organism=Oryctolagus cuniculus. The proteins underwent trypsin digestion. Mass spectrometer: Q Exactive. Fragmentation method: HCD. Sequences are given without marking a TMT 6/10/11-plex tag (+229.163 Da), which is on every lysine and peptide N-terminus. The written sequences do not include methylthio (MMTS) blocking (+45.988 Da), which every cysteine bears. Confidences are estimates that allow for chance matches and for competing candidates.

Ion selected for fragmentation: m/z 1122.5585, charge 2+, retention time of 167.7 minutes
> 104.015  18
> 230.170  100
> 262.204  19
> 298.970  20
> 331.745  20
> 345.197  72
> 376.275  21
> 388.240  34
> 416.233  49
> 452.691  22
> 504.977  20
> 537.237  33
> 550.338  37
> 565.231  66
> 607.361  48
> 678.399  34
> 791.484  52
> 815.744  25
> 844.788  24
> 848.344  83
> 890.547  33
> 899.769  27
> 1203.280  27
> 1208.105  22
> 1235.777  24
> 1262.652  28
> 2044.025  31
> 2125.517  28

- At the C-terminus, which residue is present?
  That is lysine (K).

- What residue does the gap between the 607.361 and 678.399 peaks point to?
  The peaks are 71.038 apart, matching alanine (A) with residue mass 71.037.

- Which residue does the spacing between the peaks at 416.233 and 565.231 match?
  The gap is 148.998, which matches cysteine (C) with methylthio (MMTS) blocking, residue mass 148.997.

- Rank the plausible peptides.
  DACPADQGSYAVIAGSSK [very high]

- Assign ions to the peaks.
  230.170 (whole tag), 345.197 (b1), 376.275 (y1), 388.240 (a2), 416.233 (b2), 537.237 (a3), 550.338 (y3), 565.231 (b3), 607.361 (y4), 678.399 (y5), 791.484 (y6), 848.344 (b6), 890.547 (y7)

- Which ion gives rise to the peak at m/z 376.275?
  The peak at m/z 376.275 comes from y1, that is, the last residue (K), charge 1+.

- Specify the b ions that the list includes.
  b1, b2, b3 and b6.

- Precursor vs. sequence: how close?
  theoretical_mz=1122.5557; error=+2.5 ppm.

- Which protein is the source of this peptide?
  Myosin-binding protein C, cardiac-type (MYBPC3, A0A5F9D9Z5), residues 70 to 87.